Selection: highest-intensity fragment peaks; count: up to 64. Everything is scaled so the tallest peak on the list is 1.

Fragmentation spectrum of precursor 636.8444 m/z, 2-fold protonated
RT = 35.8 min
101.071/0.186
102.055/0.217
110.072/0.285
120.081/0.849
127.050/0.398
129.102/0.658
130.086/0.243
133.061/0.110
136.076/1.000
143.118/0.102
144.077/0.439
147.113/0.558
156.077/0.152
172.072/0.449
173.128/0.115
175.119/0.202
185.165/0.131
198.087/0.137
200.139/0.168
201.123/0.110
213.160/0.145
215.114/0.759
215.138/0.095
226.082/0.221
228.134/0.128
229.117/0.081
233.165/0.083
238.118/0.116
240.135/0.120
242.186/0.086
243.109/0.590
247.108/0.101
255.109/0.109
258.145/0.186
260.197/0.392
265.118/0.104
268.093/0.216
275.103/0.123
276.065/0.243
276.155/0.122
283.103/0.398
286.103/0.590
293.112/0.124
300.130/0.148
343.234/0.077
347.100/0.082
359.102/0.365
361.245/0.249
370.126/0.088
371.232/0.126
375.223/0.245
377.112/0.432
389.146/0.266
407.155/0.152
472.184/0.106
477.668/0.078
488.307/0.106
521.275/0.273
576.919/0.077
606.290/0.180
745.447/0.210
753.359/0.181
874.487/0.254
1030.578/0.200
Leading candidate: [Carbamidomethyl]-NAGVEGSLIVEK
Est. probability: 0.80
Alternatives: none
Explained peaks:
101.071/0.186 ?
102.055/0.217 Imm-E
110.072/0.285 ?
120.081/0.849 ?
127.050/0.398 ?
129.102/0.658 y1-H2O
130.086/0.243 y1-NH3
133.061/0.110 ?
136.076/1.000 ?
143.118/0.102 ?
144.077/0.439 a1
147.113/0.558 y1
156.077/0.152 ?
172.072/0.449 b1
173.128/0.115 ?
175.119/0.202 ?
185.165/0.131 ?
198.087/0.137 ?
200.139/0.168 ?
201.123/0.110 ?
213.160/0.145 ?
215.114/0.759 a2
215.138/0.095 ?
226.082/0.221 b2-NH3
228.134/0.128 internal AGV
229.117/0.081 ?
233.165/0.083 ?
238.118/0.116 ?
240.135/0.120 ?
242.186/0.086 ?
243.109/0.590 b2
247.108/0.101 ?
255.109/0.109 ?
258.145/0.186 y2-H2O
260.197/0.392 ?
265.118/0.104 ?
268.093/0.216 ?
275.103/0.123 ?
276.065/0.243 ?
276.155/0.122 y2
283.103/0.398 b3-NH3
286.103/0.590 ?
293.112/0.124 ?
300.130/0.148 b3
343.234/0.077 ?
347.100/0.082 ?
359.102/0.365 ?
361.245/0.249 ?
370.126/0.088 ?
371.232/0.126 internal GSLI
375.223/0.245 y3
377.112/0.432 ?
389.146/0.266 ?
407.155/0.152 ?
472.184/0.106 ?
477.668/0.078 ?
488.307/0.106 y4
521.275/0.273 ?
576.919/0.077 ?
606.290/0.180 ?
745.447/0.210 y7
753.359/0.181 ?
874.487/0.254 y8
1030.578/0.200 y10

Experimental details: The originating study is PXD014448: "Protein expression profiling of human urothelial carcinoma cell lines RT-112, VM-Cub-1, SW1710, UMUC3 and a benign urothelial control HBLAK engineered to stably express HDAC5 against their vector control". The sample was obtained from Homo sapiens. Sample details: strain: HBLAK; material: cultured cells; genotype: empty vector control; health: benign urothelial; medium: CnT-Prime epithelial culture medium. Protease used: trypsin. Measured on Q Exactive (HCD).